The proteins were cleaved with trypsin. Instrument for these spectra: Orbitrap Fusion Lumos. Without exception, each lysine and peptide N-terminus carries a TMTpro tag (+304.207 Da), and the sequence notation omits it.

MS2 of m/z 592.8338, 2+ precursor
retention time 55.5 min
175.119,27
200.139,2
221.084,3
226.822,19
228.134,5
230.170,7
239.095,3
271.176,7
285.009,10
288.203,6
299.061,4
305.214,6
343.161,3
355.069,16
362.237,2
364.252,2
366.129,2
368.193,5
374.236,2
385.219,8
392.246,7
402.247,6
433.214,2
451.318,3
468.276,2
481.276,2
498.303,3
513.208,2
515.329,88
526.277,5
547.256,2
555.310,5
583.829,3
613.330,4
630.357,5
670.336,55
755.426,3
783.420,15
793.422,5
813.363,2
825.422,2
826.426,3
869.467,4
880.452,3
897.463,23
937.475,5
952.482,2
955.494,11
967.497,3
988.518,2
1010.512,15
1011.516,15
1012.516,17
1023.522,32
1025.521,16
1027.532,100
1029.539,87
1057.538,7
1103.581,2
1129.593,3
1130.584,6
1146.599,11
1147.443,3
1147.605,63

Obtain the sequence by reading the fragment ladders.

For the precursor at m/z 592.8338 in charge state 2+, the neutral mass is 1183.653 Da.

Series: y; read from: C-terminus; start: water plus a proton (19.018):
y1 175.119: +156.101 = R
y2 288.203: +113.084 = L/I
y3 402.247: +114.044 = N
y4 515.329: +113.082 = L/I
y5 630.357: +115.028 = D
y6 793.422: +163.065 = Y
Between the last y ion and the whole peptide (MH+): 391.24 = S with the terminal +304.21

b ladder, read from the N-terminal end, beginning with a proton (1.007):
b1 392.246: +391.239 = S with the terminal +304.21
b2 555.310: +163.064 = Y
b3 670.336: +115.026 = D
b4 783.420: +113.084 = L/I
b5 897.463: +114.043 = N
Delta mass, final b ion to full peptide (MH+ minus water): 269.19 = a gap that could be L/I + R

The matched peptide is SYDLNLR, calculated mass 1183.652 Da. The masses do not tell L from I, so that choice is not read from the ladders.

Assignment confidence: confident
Identified fragments: y1 = 175.119; y2 = 288.203; y3 = 402.247; y4 = 515.329; y5 = 630.357; y6 = 793.422; b1 = 392.246; b2 = 555.310; b3 = 670.336; b4 = 783.420; b5 = 897.463; y2-NH3 = 271.176; y3-NH3 = 385.219; y4-NH3 = 498.303; y5-NH3 = 613.330; a1 = 364.252; a4 = 755.426; a5 = 869.467; p-H2O^2 = 583.829; internal DLN = 343.161; tag ion = 305.214